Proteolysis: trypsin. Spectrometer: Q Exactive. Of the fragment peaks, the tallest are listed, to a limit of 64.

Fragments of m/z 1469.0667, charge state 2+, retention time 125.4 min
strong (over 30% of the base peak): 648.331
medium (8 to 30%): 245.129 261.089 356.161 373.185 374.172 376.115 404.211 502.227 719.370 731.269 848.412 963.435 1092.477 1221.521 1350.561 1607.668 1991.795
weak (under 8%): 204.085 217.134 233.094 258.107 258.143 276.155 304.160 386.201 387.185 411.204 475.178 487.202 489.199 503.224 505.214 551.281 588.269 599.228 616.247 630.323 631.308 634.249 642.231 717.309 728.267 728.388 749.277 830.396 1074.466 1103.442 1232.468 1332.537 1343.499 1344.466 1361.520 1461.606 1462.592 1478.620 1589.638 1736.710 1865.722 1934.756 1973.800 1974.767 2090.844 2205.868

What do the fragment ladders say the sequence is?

From precursor m/z 1469.0667 and charge 2+, the neutral mass comes to 2936.119 Da.

The y ions, taken from the C-terminus, build up from water plus a proton (19.018):
y2 276.155: +257.137 = tentatively E + K, or R + T, order unknown
y3 404.211: +128.056 = Q
y4 551.281: +147.070 = F
y5 648.331: +97.050 = P
y6 719.370: +71.039 = A
y7 848.412: +129.042 = E
y8 963.435: +115.023 = D
y9 1092.477: +129.042 = E
y10 1221.521: +129.044 = E
y11 1350.561: +129.040 = E
y12 1478.620: +128.059 = Q
y13 1607.668: +129.048 = E
y14 1736.710: +129.042 = E
Subtract the last y ion from the whole peptide (MH+): 1200.42 = an unassigned stretch

b series, read from the N-terminus, starting from a proton (1.007):
b2 261.089: +260.082 = tentatively E + M, order unknown
b3 374.172: +113.083 = L/I
b4 505.214: +131.042 = M
b5 634.249: +129.035 = E
b6 749.277: +115.028 = D

Between the cleavages of b 749.277 and y 1736.710, by the precursor mass: 452.15 = an unassigned stretch

Putting the steps together: [gap 260.082]LMED[gap 452.15]EEQEEEDEAPFQ[gap 257.137]. This is not a full sequence. Leu and Ile weigh the same, so both are written L.

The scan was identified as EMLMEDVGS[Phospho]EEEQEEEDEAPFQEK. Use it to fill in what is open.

260.082 Da is EM, whose residues add up to 260.083.
452.15 Da is VGS[Phospho]E, whose residues add up to 452.131.
257.137 Da is EK, whose residues add up to 257.138.
The whole peptide comes to 2936.114 Da, against 2936.119 measured.

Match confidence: near certain
Peak identities: y5 648.331, y6 719.370, y17-H3PO4 1991.795, b3 374.172, b2 261.089, y8 963.435, b3-H2O 356.161, internal-MED 376.115, y10 1221.521, y11 1350.561, y7 848.412, y9 1092.477, internal-PFQ 373.185, internal-PFQE 502.227, internal-ML 245.129, y3 404.211, y13 1607.668, b6-H2O 731.269, internal-LMED 489.199, y3-NH3 387.185, b4-H2O 487.202, b6 749.277, y12-NH3 1461.606, y14 1736.710, y4 551.281, y3-H2O 386.201, internal-ML-CO 217.134, a2 233.094, y18-H3PO4 2090.844, y12 1478.620, y5-NH3 631.308, y2 276.155, y5-H2O 630.323, y19-H3PO4 2205.868, y7-H2O 830.396, b4 505.214, y2-H2O 258.143, y16-H3PO4 1934.756, y11-H2O 1332.537, internal-EQ 258.107, b5 634.249, b5-H2O 616.247, y15 1865.722, y13-H2O 1589.638, b10-H3PO4 1103.442, y9-H2O 1074.466, b11-H3PO4 1232.468, b12-H3PO4 1361.520